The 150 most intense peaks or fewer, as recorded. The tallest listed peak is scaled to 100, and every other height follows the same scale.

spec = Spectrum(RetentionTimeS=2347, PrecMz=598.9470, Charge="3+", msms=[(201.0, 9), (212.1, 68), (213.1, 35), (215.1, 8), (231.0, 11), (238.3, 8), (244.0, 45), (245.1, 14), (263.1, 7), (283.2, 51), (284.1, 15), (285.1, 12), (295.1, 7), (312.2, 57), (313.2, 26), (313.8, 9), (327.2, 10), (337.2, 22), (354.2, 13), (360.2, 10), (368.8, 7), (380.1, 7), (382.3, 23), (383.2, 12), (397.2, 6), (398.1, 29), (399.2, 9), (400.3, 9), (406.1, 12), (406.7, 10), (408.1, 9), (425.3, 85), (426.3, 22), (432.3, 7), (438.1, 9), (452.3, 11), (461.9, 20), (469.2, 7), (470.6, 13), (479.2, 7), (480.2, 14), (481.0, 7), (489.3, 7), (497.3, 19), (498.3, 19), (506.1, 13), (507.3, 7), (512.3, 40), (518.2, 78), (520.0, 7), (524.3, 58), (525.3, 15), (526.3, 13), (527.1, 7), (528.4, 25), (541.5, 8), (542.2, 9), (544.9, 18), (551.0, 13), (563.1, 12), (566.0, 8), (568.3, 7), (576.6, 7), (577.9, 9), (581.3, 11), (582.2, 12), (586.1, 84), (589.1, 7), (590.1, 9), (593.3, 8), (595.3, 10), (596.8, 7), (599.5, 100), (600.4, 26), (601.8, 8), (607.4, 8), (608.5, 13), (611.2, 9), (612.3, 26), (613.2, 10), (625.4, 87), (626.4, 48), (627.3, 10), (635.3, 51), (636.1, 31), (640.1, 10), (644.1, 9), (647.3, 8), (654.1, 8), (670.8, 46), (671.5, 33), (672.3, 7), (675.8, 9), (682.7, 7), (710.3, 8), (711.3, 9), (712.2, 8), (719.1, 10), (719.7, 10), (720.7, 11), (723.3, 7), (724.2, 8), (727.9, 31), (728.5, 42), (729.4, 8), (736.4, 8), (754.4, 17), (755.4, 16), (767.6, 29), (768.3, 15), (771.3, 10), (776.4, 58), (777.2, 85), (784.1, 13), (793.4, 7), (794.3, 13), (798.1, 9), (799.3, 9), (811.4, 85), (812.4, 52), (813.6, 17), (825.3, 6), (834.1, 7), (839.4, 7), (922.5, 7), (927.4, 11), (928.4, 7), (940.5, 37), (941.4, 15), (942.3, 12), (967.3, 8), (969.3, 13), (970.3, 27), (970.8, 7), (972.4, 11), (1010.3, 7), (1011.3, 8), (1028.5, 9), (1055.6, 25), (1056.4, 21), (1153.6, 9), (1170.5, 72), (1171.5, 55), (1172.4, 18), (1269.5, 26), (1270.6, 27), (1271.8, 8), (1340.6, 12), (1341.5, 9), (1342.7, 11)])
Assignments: 244.0: b3, 263.1: y4++, 295.1: y2-NH3, 312.2: y2, 425.3: y3, 426.3: y3 13C, 498.3: a6, 518.2: y14+++, 524.3: y4, 525.3: y4 13C, 528.4: y9++, 586.1: y10++ or b12++, 625.4: y5, 635.3: y11++, 670.8: y12++, 723.3: b8-NH3, 727.9: y13++, 754.4: y6, 776.4: y14++, 811.4: y7, 812.4: y7 13C, 834.1: y15++, 922.5: y8-H2O, 940.5: y8, 941.4: y8 13C, 1055.6: y9, 1170.5: y10, 1171.5: y10 13C, 1269.5: y11, 1340.6: y12, 1341.5: y12 13C
Proposed peptide: GADPNAVDDEGETVLHR 99%
Mods: none | Elemental formula: C73H115N23O30 | Bonds covered: 14 of 16 | Observed mass: 1793.819 Da | Cleavage: one end was not made by the enzyme | Residues whose order the peaks leave open: G1-A2, H16-R17

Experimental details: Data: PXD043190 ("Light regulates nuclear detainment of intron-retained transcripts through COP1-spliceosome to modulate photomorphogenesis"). Species sampled: Arabidopsis thaliana. The sample: genotype: DCS5 overexpression (YFP tag); treatment: immunoprecipitation bait DCS5 (YFP tag). The protease here was trypsin. The instrument in this experiment was Orbitrap Fusion; ions were fragmented by HCD. Fragment tolerance: 0.5 m/z.